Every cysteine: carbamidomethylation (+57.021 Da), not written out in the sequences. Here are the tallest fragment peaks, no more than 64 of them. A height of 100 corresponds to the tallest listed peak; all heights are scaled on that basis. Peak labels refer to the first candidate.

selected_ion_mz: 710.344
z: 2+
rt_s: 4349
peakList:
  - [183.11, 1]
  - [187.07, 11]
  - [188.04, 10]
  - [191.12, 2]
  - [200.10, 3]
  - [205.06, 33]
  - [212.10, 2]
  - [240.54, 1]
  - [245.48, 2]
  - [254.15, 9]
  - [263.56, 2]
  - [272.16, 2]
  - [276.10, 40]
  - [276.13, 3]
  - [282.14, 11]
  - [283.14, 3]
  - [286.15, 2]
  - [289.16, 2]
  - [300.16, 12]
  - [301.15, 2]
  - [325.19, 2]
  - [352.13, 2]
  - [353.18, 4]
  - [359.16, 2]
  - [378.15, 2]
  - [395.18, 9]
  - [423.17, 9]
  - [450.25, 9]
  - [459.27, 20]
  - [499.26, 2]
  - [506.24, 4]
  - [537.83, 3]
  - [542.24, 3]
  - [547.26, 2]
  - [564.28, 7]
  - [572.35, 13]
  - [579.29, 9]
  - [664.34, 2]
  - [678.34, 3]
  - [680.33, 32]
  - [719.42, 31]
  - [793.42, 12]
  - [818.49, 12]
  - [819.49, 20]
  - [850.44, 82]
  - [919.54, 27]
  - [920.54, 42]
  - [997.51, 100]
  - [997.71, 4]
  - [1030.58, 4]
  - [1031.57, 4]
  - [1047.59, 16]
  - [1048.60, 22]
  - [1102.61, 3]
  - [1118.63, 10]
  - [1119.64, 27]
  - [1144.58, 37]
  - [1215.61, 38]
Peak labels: y3 = 450.25 | y4 = 579.29 | y5 = 680.33 | y6 = 793.42 | y7 = 850.44 | y8 = 997.51 | y8++ = 499.26 | y9 = 1144.58 | y10 = 1215.61 | b2 = 205.06 | b3 = 276.10 | b4 = 423.17 | y2-NH3 = 286.15 | y9-NH3++ = 564.28 | b3-CH4SO = 212.10 | b5-CH4SO = 506.24 | a4 = 395.18 | parent-CH4SO++ = 678.34 | int. GLT-H2O = 254.15 | int. GLT = 272.16 | int. FQ = 276.13
Peptide candidates:
- GM[Oxidation]AFFGLTEFQR | very high, 99%
Neutral mass: 1418.673 Da

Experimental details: Sample species: Homo sapiens. Recorded for this sample: material: exosomes (extracellular vesicles) from AML blasts; clinical group: acute myeloid leukemia; method: LC-MS/MS, Q Exactive. Digest: trypsin. Fragmented using HCD.